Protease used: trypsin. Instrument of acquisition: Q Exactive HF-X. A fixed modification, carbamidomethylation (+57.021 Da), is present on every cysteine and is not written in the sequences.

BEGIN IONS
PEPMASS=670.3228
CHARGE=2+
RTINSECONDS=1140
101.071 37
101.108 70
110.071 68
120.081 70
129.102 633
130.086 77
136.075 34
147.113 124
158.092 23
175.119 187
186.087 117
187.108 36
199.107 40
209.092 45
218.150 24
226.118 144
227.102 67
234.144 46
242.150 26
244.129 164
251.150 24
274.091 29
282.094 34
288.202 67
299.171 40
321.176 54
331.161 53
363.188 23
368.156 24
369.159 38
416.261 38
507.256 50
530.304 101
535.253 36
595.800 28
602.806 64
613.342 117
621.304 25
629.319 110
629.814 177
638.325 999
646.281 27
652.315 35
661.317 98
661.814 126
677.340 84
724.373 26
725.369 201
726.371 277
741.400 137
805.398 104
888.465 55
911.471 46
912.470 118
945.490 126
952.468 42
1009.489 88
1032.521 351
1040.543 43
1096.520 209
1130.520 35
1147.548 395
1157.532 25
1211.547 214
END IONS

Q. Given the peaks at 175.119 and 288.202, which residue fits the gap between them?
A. A residue mass of 113.084, that of leucine or isoleucine (L/I), matches the observed gap of 113.083.

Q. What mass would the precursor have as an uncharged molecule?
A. Take the m/z, subtract 1.00728, multiply what remains by 2, and you get 1338.631 Da.

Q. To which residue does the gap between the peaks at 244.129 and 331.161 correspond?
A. They sit 87.032 apart, and that matches serine (S) (residue mass 87.032).

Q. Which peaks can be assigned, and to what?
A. 175.12 is y1; 288.20 is y2; 416.26 is y3; 530.30 is y4; 677.34 is y5; 805.40 is y6; 952.47 is y7; 1009.49 is y8; 1096.52 is y9; 1211.55 is y10; 244.13 is b2; 331.16 is b3; 535.25 is b5; 158.09 is y1-NH3; 613.34 is y5-CH4SO; 741.40 is y6-CH4SO; 888.47 is y7-CH4SO; 945.49 is y8-CH4SO; 1032.52 is y9-CH4SO; 1147.55 is y10-CH4SO; 226.12 is b2-H2O; 227.10 is b2-NH3; 646.28 is b6-NH3; 101.11 is a1; 507.26 is a5; 638.33 is precursor-CH4SO^2; 661.32 is precursor-H2O^2; 661.81 is precursor-NH3^2; 101.07 is immonium Q; 120.08 is immonium F

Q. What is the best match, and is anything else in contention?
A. KDSGFQM[Oxidation]NQLR
Assignment confidence: 0.99
Next best: none in contention

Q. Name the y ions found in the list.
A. y1, y2, y3, y4, y5, y6, y7, y8, y9 and y10.